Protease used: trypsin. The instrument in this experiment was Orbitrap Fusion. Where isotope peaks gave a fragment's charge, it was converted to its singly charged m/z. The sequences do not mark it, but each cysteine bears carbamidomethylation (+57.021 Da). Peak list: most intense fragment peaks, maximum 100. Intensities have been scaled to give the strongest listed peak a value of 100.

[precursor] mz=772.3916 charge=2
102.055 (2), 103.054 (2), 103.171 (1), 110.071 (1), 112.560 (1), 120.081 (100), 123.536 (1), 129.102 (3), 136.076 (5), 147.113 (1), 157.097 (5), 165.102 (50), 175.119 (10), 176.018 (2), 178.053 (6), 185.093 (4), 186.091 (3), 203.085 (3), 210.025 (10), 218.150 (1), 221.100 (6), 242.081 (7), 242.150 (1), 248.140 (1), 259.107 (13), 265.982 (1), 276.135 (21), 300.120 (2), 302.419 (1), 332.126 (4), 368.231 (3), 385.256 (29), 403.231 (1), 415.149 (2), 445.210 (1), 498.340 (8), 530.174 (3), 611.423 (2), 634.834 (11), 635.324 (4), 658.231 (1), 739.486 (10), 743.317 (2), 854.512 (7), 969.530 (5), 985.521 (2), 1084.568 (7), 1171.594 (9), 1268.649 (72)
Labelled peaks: 175.119 -> y1 +R, 385.256 -> y3 +PI, 498.340 -> y4 +L, 611.423 -> y5 +L, 739.486 -> y6 +Q, 854.512 -> y7 +D, 969.530 -> y8 +D, 1084.568 -> y9 +D, 1171.594 -> y10 +S, 1268.649 -> y11 +P, 634.834 -> y11²⁺, 276.135 -> b2 +FQ, 368.231 -> y3-NH3, 259.107 -> b2-NH3, 248.140 -> a2, 157.097 -> internal PS-CO, 185.093 -> internal PS, 242.150 -> internal QL, 300.120 -> internal PSD, 415.149 -> internal PSDD, 530.174 -> internal PSDDD, 658.231 -> internal PSDDDQ, 120.081 -> immonium F
Proposed sequence: FQPSDDDQLLPIR (confident)
Modifications: none | Formula: C68H106N18O23 | Precursor error: +0.5 ppm | Bond coverage: 10 of 12 | Observed mass: 1542.769 Da | Order taken from the database: F1-Q2, P11-I12